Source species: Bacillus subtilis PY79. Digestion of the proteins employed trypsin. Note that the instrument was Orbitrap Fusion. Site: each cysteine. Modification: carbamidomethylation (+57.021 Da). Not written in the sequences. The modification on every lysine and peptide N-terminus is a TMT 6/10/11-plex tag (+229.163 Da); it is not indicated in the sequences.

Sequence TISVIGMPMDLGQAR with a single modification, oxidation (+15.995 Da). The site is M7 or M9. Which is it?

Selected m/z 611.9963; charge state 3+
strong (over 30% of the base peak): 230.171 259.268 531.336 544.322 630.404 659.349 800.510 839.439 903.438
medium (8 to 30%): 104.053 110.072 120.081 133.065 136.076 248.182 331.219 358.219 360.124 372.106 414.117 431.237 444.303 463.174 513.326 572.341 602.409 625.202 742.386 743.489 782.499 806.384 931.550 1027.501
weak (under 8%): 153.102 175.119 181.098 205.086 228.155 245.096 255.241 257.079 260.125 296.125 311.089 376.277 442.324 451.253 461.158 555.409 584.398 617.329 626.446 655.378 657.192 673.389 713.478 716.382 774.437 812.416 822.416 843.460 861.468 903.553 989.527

y(7) at 806.384, y(8) at 903.438 and b(7) at 931.550 will fit M9 but will not fit M7. The residue carrying it is M9: TISVIGMPM(+15.99)DLGQAR.

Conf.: high, 99%
Explained peaks:
104.053,imm. M
175.119,y(1)
230.171,cleaved tag
245.096,internal PM(+15.99)
331.219,b(1)
360.124,internal PM(+15.99)D
431.237,y(4)
444.303,b(2)
513.326,b(3)-H2O
531.336,b(3)
544.322,y(5)
602.409,a(4)
630.404,b(4)
659.349,y(6)
742.386,y(7)-CH4SO
743.489,b(5)
782.499,b(6)-H2O
800.510,b(6)
806.384,y(7)
839.439,y(8)-CH4SO
903.438,y(8)
903.553,a(7)
931.550,b(7)
1027.501,y(10)-CH4SO